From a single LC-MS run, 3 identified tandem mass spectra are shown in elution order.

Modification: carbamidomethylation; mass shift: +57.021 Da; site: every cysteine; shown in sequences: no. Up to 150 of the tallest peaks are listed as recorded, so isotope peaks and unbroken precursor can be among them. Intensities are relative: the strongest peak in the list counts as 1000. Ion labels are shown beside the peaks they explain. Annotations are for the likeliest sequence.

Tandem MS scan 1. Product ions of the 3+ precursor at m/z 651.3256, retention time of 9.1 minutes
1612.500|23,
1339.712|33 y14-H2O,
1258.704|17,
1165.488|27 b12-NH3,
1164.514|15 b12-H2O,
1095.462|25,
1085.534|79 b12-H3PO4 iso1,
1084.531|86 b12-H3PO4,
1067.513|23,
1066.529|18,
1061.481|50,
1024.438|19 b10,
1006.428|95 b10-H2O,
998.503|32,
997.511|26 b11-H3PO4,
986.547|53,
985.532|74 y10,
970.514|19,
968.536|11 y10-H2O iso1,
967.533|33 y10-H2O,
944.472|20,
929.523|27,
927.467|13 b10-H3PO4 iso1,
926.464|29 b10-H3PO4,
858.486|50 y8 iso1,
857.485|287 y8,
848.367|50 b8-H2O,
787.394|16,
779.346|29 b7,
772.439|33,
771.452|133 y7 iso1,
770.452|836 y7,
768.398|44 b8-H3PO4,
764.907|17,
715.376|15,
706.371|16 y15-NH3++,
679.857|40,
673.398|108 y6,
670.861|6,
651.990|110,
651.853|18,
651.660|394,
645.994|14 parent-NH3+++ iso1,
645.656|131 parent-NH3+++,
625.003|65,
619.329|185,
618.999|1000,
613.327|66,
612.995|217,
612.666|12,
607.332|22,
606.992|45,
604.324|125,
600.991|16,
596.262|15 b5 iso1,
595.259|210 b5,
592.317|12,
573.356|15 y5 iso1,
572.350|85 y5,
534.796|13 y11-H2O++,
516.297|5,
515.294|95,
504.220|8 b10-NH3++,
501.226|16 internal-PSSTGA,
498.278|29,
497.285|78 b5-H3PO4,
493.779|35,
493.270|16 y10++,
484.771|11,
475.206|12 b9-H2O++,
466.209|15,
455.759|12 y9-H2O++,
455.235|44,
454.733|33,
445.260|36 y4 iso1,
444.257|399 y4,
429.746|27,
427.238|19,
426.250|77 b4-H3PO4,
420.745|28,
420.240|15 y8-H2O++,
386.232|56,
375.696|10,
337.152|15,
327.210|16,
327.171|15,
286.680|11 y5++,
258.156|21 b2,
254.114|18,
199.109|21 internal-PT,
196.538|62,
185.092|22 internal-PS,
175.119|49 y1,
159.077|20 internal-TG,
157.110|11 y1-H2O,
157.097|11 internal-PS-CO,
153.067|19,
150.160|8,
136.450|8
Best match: RTS[Phospho]VAPSSTGASPTKPATR
P(correct): 0.90
Not ruled out: none found
Theoretical neutral mass: 1950.9524 Da

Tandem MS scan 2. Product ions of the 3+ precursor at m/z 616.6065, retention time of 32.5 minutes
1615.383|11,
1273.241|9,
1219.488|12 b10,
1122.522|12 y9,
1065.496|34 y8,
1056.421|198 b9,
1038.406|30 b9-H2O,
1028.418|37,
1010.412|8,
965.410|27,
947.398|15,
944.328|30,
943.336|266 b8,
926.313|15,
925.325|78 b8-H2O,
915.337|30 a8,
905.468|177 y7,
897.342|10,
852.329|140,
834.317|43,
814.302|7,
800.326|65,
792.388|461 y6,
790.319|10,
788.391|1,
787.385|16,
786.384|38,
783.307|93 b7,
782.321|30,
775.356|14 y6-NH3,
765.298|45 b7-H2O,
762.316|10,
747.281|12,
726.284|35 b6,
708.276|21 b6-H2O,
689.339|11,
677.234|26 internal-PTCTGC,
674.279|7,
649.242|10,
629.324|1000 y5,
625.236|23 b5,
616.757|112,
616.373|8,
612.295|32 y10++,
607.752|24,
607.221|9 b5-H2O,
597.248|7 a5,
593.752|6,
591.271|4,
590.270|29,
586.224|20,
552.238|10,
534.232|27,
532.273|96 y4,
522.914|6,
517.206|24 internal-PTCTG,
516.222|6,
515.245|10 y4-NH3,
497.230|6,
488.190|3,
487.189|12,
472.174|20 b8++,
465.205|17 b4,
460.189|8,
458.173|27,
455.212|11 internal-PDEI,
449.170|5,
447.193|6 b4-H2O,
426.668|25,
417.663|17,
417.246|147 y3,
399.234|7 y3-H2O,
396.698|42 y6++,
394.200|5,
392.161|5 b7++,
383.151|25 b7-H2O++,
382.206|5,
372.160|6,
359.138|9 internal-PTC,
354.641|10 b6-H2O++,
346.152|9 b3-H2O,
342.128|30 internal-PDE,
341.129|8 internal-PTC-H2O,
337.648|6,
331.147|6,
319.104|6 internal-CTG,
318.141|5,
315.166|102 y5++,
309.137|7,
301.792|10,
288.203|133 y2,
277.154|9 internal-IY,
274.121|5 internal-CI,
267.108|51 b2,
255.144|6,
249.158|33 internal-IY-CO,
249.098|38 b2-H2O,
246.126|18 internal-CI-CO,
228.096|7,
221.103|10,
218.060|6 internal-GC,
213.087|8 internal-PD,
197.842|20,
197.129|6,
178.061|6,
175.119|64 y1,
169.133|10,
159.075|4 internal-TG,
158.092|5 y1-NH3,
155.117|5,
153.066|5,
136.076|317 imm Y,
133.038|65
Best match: EHPTCTGCIYPDEIR
P(correct): 0.99
Not ruled out: none found
Theoretical neutral mass: 1846.7978 Da

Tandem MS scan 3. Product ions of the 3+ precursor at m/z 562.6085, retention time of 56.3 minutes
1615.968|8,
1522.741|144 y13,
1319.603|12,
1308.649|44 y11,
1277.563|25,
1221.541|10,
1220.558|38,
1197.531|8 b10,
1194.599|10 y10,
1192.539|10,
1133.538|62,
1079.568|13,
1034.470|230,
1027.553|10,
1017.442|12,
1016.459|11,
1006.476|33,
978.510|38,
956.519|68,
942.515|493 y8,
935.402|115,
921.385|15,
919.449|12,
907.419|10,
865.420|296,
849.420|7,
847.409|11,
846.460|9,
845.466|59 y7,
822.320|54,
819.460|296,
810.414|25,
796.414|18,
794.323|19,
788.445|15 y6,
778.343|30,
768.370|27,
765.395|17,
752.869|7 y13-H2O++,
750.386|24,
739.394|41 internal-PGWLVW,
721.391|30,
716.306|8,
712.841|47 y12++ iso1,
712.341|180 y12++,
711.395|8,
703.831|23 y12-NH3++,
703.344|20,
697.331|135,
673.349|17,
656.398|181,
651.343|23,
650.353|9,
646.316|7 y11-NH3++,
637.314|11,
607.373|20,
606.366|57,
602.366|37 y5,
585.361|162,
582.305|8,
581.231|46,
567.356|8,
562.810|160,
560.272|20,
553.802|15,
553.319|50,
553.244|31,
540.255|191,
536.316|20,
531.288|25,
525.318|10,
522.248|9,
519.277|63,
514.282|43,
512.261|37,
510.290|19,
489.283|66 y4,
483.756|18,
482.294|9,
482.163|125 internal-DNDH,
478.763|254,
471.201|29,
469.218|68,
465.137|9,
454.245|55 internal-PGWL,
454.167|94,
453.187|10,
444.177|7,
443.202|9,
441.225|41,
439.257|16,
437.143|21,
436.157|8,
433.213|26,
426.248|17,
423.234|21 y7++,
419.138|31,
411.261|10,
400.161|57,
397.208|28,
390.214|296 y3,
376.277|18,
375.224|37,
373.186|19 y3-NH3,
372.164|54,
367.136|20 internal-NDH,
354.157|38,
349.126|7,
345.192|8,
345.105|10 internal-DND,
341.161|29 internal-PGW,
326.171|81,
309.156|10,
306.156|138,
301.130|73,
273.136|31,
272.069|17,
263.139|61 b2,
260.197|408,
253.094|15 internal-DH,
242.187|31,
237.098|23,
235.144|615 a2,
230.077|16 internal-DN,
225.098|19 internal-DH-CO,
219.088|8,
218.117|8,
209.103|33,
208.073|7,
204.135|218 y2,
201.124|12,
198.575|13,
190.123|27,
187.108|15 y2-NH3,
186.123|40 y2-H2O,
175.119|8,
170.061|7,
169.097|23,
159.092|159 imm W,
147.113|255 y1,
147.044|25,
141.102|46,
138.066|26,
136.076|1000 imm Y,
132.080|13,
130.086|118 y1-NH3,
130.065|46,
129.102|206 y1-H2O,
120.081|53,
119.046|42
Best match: YVDNDHPGWLVWGK
P(correct): 0.99
Not ruled out: none found
Theoretical neutral mass: 1684.7998 Da

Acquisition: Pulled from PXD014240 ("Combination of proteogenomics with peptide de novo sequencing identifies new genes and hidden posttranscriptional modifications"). Sample: Sordaria macrospora. Recorded for this sample: strain: R19027 (wild type); genotype: wild type; genome: PRJNA391581; material: mycelium; time: 7 days; medium: BMM liquid medium; method: trypsin digestion, pH 8. Protease used: trypsin.